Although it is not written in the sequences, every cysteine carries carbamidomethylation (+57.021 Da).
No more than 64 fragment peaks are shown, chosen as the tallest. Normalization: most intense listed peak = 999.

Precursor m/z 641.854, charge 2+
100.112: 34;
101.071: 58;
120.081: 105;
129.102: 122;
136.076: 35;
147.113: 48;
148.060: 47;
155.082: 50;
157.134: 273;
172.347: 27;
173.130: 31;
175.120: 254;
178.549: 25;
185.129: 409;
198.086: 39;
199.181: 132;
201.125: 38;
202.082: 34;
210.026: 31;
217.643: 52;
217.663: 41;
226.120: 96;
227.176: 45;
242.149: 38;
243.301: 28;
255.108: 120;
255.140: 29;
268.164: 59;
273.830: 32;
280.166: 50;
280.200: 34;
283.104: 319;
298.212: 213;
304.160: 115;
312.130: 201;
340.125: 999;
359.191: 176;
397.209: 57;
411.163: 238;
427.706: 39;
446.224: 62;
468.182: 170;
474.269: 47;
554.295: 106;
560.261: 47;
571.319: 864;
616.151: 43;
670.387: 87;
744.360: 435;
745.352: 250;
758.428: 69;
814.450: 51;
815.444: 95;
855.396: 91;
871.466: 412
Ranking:
* AILLQPSNSPDK, confident, 99%
Modified residues: none
Theoretical neutral mass: 1281.6929 Da
Matched intensity: 25%
Protein: Acylamino-acid-releasing enzyme (Apeh, Q8R146)
Organism: Mus musculus
Observed mass: 1281.693 Da
Residues whose order the peaks leave open: A1-I2, L4-Q5, P6-S7, P10-D11
Fragment assignments: {"101.071": "Imm-Q", "129.102": "y1-H2O", "147.113": "y1", "157.134": "a2", "185.129": "b2", "280.200": "b3-H2O", "298.212": "b3", "359.191": "y3", "427.706": "y8-H2O++", "446.224": "y4", "560.261": "y5", "744.360": "y7"}

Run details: The analysed material came from Mus musculus. Splenic dendritic cells (Flt3-L expanded) lysed; reduced (TCEP), alkylated (iodoacetamide), digested with Lys-C, trypsin and Glu-C; C18 desalted. Easy nLC 1000, 120 min gradient, Q Exactive HF positive DDA top15 HCD; technical duplicates. Proteins were digested with trypsin. The experiment used Q Exactive HF as its mass spectrometer.